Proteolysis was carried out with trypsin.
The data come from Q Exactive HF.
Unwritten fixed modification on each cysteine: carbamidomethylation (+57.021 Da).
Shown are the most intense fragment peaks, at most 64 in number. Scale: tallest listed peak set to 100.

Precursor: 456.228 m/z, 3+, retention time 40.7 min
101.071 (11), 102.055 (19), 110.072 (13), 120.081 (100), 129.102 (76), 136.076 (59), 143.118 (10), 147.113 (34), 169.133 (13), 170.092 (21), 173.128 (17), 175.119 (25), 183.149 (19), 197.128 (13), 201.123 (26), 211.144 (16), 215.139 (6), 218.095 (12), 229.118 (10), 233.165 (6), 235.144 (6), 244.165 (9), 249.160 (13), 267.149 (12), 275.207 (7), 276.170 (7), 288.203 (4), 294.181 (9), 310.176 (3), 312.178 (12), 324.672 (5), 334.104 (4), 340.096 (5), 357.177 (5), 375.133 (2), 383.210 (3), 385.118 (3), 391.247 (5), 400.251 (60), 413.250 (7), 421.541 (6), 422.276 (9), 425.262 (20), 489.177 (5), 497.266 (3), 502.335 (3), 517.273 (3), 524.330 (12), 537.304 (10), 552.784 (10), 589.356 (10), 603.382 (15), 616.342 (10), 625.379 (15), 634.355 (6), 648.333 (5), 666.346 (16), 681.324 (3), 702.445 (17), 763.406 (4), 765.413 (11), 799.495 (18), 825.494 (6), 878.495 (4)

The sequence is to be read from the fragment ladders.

The 3+ precursor ion, m/z 456.228, has neutral mass 1365.662 Da.

y ladder, starting at 19.018 for water plus a proton, read from the C-terminus:
y1 147.113: +128.095 = K
y2 275.207: +128.094 = K
y3 422.276: +147.069 = F
y4 537.304: +115.028 = D
y5 666.346: +129.042 = E
y6 765.413: +99.067 = V
y7 878.495: +113.082 = L/I
Final y -> MH+: 488.17 = an unresolved gap

From these steps alone: {488.17}LVEDFKK. L = Leu or Ile.

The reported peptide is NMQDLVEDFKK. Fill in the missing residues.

NMQD weighs 488.169, for the gap of 488.17.
Its calculated mass is 1365.660 Da, and the precursor gives 1365.662.

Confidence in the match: high, 99%
Ion assignments: y1 +K (147.11), y2 +K (275.21), y3 +F (422.28), y4 +D (537.30), y5 +E (666.35), y6 +V (765.41), y6^2 (383.21), y7 +L (878.50), y8^2 +D (497.27), b4 (489.18), y1-H2O (129.10), y5-H2O (648.33), y5-H2O^2 (324.67), y9-NH3^2 (552.78), a2 (218.10), int(QDL) (357.18), int(MQD) (375.13), imm Q (101.07), imm E (102.06), imm F (120.08)